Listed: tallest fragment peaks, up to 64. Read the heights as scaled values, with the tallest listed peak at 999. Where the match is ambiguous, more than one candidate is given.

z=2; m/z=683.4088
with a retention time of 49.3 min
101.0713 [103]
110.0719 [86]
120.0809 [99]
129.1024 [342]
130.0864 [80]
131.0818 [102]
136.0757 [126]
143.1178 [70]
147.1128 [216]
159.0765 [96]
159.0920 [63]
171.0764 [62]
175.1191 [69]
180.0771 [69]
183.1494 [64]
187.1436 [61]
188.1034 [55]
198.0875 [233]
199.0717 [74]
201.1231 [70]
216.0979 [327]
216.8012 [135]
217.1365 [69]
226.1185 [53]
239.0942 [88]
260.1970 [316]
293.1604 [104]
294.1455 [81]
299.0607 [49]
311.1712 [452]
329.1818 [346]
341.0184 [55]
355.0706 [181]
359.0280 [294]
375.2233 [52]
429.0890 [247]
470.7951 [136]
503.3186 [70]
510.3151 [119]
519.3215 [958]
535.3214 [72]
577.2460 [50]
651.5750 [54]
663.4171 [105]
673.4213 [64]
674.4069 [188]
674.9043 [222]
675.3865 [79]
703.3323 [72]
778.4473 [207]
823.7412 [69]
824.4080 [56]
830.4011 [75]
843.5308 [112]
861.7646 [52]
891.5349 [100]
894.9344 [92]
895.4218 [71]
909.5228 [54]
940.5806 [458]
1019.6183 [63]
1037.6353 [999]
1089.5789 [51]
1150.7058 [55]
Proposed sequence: QSLPPGLAVKDLK, probability 99%
PTMs: none
Precursor error: +0.2 ppm
Explained intensity: 64%
Cleavages seen: 9 of 12
Protein: Large ribosomal subunit protein eL38 (Rpl38, Q9JJI8)
Residues: 58-70
Ions assigned: 1037.64 y10 | 519.32 y10++ | 940.58 y9 | 311.17 b3-H2O | 329.18 b3 | 129.10 y1-H2O | 216.10 b2 | 260.20 y2 | 198.09 b2-H2O | 674.90 prec-H2O++ M+1 | 147.11 y1 | 674.41 prec-H2O++ | 470.80 y9++ | 510.32 y10-H2O++ | 843.53 y8 | 101.07 a1 | 130.09 y1-NH3 | 675.39 b7-H2O | 199.07 b2-NH3 | 535.32 internal PPGLAV | 201.12 internal SL | 503.32 y4 | 673.42 y6 | 1019.62 y10-H2O | 188.10 a2 | 375.22 y3

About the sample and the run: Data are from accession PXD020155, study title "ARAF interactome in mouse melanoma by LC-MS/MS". Organism of origin: Mus musculus. Digestion: trypsin. Acquisition details: instrument Q Exactive HF-X, fragmentation HCD.